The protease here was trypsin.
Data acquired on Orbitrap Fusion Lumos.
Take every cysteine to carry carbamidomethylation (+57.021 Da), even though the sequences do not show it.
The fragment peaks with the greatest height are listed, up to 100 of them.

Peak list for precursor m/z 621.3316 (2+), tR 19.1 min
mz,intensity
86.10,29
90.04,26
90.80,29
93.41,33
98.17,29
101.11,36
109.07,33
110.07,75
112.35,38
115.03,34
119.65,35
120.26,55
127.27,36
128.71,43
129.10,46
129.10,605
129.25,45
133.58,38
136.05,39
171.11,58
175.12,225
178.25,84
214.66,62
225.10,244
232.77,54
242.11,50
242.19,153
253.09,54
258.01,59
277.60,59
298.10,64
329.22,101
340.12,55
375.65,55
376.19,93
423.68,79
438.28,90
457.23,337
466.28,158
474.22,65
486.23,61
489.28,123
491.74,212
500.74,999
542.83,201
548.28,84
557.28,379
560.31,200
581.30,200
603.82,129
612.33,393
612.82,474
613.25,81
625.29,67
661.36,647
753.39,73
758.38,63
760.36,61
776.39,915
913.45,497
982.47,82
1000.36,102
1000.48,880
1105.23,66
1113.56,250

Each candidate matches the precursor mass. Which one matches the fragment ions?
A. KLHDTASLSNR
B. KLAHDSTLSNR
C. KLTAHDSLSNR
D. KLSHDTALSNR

Pick D, KLSHDTALSNR.

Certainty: 99%
Explained peaks: 175.12 (y1+); 376.19 (y3+); 489.28 (y4+); 560.31 (y5+); 661.36 (y6+); 776.39 (y7+); 913.45 (y8+); 457.23 (y8++); 1000.48 (y9+); 500.74 (y9++); 1113.56 (y10+); 557.28 (y10++); 242.19 (b2+); 329.22 (b3+); 466.28 (b4+); 581.30 (b5+); 753.39 (b7+); 758.38 (y7-H2O+); 982.47 (y9-H2O+); 491.74 (y9-H2O++); 548.28 (y10-H2O++); 101.11 (a1+); 438.28 (a4+); 612.33 (parent-H2O++); 612.82 (parent-NH3++); 225.10 (internal SH); 253.09 (internal HD); 340.12 (internal SHD); 86.10 (imm L/I); 110.07 (imm H)